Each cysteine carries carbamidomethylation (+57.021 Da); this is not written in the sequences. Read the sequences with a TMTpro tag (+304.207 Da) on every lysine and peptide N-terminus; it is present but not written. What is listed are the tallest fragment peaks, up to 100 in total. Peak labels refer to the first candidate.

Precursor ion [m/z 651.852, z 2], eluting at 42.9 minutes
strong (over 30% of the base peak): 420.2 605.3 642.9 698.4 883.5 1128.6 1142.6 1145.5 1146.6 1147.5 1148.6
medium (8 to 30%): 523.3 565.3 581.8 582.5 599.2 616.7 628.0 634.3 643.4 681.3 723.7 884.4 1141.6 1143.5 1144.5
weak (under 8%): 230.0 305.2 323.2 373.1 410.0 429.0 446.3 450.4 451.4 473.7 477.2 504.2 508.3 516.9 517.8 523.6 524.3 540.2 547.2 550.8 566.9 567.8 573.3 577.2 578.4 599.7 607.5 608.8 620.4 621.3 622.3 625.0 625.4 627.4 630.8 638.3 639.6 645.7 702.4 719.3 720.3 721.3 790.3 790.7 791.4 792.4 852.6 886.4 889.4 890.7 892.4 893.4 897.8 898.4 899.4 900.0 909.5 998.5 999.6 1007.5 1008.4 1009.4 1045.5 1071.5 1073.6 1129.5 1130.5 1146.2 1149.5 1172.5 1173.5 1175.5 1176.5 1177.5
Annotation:
* 698.4 = y6
* 883.5 = y8
* 420.2 = b1
* 605.3 = b3
* 702.4 = b4
* 886.4 = b6
* 999.6 = b7
* 1128.6 = b8
* 681.3 = y6-NH3
* 577.2 = a3
* 642.9 = precursor-H2O++
* 884.4 = y8 isotope
* 1129.5 = b8 isotope
Top candidate: DGQPPSLER (very strong)
Modified residues: only the fixed ones | Elemental formula: C49[13C]7H92N14[15N]2O19 | Calculated mass: 1301.6900 Da | Explained intensity: 37% | Bonds covered: 6 of 8 | Residues whose order the peaks leave open: G2-Q3, P5-S6

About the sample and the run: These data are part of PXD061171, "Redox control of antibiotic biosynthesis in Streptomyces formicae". Taxonomy: Streptomyces formicae. Conditions of this sample: material: whole-cell biomass; medium: SFM agar; time: 5 days growth. Proteolytic enzyme: trypsin. Spectra from Orbitrap Eclipse, fragmentation method CID. Fragment m/z values are accurate only to about 0.5.